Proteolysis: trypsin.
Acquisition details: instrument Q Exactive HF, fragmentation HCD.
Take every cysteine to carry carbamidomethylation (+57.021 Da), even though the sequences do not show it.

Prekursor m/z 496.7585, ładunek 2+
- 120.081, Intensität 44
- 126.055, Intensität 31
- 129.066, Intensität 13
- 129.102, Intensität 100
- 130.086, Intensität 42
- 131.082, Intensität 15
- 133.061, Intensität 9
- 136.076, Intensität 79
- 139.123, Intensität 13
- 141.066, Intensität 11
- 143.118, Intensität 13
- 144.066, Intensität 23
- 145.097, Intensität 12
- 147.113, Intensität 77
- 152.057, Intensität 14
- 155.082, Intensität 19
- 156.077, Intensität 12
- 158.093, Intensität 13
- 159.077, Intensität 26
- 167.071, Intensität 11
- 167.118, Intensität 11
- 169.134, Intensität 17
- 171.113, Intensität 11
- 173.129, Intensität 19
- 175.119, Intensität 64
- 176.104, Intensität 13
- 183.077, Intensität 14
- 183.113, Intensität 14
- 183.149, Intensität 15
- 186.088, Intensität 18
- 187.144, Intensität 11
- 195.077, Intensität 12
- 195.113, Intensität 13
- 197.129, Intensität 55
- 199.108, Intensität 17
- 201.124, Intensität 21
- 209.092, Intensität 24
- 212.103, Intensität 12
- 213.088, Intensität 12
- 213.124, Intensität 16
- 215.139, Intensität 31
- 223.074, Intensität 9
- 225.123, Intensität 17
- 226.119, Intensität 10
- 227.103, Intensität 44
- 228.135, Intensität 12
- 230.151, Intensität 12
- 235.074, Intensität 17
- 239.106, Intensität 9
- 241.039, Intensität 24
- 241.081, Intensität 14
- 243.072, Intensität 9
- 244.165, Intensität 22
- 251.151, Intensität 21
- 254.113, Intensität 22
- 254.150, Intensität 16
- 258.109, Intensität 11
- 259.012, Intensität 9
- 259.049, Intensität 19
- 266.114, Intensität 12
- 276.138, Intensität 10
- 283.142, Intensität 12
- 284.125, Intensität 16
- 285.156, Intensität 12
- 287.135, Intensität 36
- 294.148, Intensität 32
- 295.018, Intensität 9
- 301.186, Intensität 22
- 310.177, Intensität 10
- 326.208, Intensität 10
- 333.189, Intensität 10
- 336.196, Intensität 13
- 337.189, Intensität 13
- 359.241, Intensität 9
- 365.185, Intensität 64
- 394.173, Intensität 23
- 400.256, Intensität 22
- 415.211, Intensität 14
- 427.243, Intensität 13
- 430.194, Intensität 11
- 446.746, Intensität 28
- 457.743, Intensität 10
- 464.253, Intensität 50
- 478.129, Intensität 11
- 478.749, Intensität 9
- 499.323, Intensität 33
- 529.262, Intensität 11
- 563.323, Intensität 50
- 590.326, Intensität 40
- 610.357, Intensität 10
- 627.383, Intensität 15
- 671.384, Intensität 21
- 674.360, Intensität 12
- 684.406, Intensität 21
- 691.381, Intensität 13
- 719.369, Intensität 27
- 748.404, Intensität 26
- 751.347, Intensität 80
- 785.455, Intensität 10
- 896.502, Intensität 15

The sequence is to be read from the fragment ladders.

The precursor appears at m/z 496.7585 with charge 2+; its neutral mass is 991.502 Da.

Reading from the C-terminal end, the y series starts at water plus a proton (19.018):
y1 147.113: +128.095 = K
y2 294.148: +147.035 = M(+15.99)
y3 365.185: +71.037 = A
y4 464.253: +99.068 = V
y5 563.323: +99.070 = V
y6 691.381: +128.058 = Q
y7 748.404: +57.023 = G
What is left from the last y ion to MH+: 244.11 = a gap (could be F + P, or L/I + M, or M(+15.99) + P, in either order)

We read the b series from the N-terminus, starting from a proton (1.007):
b1 144.066: +143.059 = T with the terminal +42.01
b? 430.194: +286.128 = a stretch that the mass alone does not identify
b? 529.262: +99.068 = V

Across the two ladders, b 144.066 to the complement of y 748.404: 101.05 = T

matched_peptide = [+42.0106]-TTGQVVAM[+15.9949]K; calculated_mass = 991.501 Da.

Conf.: strong
Fragment ions: y1-H2O+ at 129.102 | y1+ at 147.113 | y3+ at 365.185 | y4+ at 464.253 | y5+ at 563.323 | b2-H2O+ at 227.103 | y1-NH3+ at 130.086 | int. TGQ at 287.135 | y5-CH4SO+ at 499.323 | y2+ at 294.148 | y7+ at 748.404 | b1+ at 144.066 | y3-CH4SO+ at 301.186 | y4-CH4SO+ at 400.256 | y7-CH4SO+ at 684.406 | b3-H2O+ at 284.125 | y6-CH4SO+ at 627.383 | y6+ at 691.381 | int. GQV at 285.156 | y6-NH3+ at 674.360 | y2-CH4SO+ at 230.151 | b4+ at 430.194 | b5+ at 529.262 | y8-CH4SO+ at 785.455 | y2-H2O+ at 276.138